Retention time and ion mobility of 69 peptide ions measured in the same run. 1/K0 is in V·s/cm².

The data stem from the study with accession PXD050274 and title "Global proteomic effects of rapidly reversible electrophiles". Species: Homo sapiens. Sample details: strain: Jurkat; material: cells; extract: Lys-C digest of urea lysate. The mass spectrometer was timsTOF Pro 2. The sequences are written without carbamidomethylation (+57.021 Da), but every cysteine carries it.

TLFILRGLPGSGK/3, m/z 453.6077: 37.7 min, 1/K0 0.769
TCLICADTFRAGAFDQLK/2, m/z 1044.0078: 37.3 min, 1/K0 1.213
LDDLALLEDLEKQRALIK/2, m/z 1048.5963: 42.3 min, 1/K0 1.262
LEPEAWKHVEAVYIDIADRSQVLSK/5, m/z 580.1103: 42.2 min, 1/K0 0.883
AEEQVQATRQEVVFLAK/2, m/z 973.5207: 30.0 min, 1/K0 1.210
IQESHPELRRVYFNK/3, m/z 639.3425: 22.5 min, 1/K0 0.863
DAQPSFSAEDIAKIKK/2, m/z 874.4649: 28.1 min, 1/K0 1.065
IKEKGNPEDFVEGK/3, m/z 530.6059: 19.0 min, 1/K0 0.754
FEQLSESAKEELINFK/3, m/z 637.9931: 34.5 min, 1/K0 0.880
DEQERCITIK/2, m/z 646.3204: 20.1 min, 1/K0 0.892
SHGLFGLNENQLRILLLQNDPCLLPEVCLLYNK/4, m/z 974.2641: 51.0 min, 1/K0 0.950
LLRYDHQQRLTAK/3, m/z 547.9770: 18.1 min, 1/K0 0.791
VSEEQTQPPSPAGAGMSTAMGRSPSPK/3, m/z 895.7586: 25.3 min, 1/K0 1.052
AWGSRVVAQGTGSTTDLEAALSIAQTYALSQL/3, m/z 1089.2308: 55.8 min, 1/K0 1.080
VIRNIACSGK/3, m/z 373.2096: 16.5 min, 1/K0 0.710
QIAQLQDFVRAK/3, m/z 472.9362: 31.4 min, 1/K0 0.761
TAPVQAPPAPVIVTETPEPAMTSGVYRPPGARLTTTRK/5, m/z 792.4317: 33.1 min, 1/K0 0.936
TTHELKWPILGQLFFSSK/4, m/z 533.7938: 45.5 min, 1/K0 0.813
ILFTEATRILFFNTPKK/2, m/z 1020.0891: 42.2 min, 1/K0 1.248
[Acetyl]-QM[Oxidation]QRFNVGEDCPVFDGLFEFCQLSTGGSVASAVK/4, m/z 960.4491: 45.3 min, 1/K0 0.935
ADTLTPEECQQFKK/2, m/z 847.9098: 22.2 min, 1/K0 1.048
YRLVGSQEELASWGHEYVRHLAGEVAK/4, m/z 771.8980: 37.2 min, 1/K0 0.959
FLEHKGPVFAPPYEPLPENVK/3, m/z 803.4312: 33.9 min, 1/K0 0.961
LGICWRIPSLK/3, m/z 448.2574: 39.0 min, 1/K0 0.742
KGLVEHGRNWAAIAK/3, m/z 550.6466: 21.5 min, 1/K0 0.846
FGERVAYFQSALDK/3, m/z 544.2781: 32.2 min, 1/K0 0.750
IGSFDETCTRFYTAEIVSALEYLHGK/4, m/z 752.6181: 50.2 min, 1/K0 0.956
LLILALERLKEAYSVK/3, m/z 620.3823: 41.3 min, 1/K0 0.871
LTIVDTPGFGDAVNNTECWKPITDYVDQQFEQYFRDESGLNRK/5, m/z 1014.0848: 50.6 min, 1/K0 1.081
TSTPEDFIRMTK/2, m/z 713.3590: 30.7 min, 1/K0 0.975
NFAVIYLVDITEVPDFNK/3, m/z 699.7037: 52.6 min, 1/K0 0.938
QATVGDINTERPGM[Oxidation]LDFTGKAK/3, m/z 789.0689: 27.6 min, 1/K0 1.020
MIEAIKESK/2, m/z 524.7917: 19.1 min, 1/K0 0.861
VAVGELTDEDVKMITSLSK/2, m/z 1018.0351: 40.3 min, 1/K0 1.223
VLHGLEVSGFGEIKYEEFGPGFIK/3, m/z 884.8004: 48.2 min, 1/K0 1.114
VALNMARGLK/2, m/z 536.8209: 24.9 min, 1/K0 0.888
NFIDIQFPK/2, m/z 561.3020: 40.2 min, 1/K0 0.835
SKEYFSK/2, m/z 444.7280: 15.7 min, 1/K0 0.762
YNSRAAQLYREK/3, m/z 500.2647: 17.4 min, 1/K0 0.786
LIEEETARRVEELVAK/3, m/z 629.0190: 33.5 min, 1/K0 0.863
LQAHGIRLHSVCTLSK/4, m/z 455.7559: 22.2 min, 1/K0 0.800
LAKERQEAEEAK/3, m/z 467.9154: 11.3 min, 1/K0 0.733
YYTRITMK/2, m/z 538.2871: 21.8 min, 1/K0 0.850
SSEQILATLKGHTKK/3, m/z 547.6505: 23.1 min, 1/K0 0.785
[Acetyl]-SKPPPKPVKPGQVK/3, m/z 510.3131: 15.2 min, 1/K0 0.812
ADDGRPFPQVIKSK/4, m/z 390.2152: 23.6 min, 1/K0 0.725
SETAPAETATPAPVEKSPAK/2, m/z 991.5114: 20.0 min, 1/K0 1.127
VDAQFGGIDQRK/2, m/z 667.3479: 22.5 min, 1/K0 0.963
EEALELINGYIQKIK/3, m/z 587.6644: 44.0 min, 1/K0 0.867
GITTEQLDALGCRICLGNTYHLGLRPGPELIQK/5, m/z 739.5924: 39.5 min, 1/K0 0.942
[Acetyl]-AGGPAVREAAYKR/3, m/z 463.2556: 24.6 min, 1/K0 0.744
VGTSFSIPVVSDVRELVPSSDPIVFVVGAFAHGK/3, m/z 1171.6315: 54.9 min, 1/K0 1.238
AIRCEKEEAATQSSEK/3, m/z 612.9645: 12.9 min, 1/K0 0.800
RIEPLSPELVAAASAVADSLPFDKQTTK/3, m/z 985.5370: 48.0 min, 1/K0 1.193
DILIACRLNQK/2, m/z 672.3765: 28.6 min, 1/K0 0.961
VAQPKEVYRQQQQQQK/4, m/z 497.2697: 15.1 min, 1/K0 0.797
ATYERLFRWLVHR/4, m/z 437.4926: 36.9 min, 1/K0 0.728
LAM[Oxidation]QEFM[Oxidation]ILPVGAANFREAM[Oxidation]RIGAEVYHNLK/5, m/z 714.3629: 44.7 min, 1/K0 0.920
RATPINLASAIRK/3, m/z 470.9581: 25.4 min, 1/K0 0.797
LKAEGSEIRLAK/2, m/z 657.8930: 20.2 min, 1/K0 0.948
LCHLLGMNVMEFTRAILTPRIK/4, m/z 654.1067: 46.3 min, 1/K0 0.875
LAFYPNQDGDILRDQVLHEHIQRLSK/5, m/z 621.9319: 34.2 min, 1/K0 0.854
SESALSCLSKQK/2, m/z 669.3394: 21.5 min, 1/K0 0.981
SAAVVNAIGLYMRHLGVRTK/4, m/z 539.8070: 38.7 min, 1/K0 0.766
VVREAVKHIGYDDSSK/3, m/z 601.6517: 17.7 min, 1/K0 0.801
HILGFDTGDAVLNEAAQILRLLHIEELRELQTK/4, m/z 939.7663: 55.3 min, 1/K0 1.110
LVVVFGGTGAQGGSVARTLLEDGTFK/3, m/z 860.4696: 42.8 min, 1/K0 1.092
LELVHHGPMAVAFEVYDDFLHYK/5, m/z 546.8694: 47.9 min, 1/K0 0.825
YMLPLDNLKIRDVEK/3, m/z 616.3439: 35.1 min, 1/K0 0.852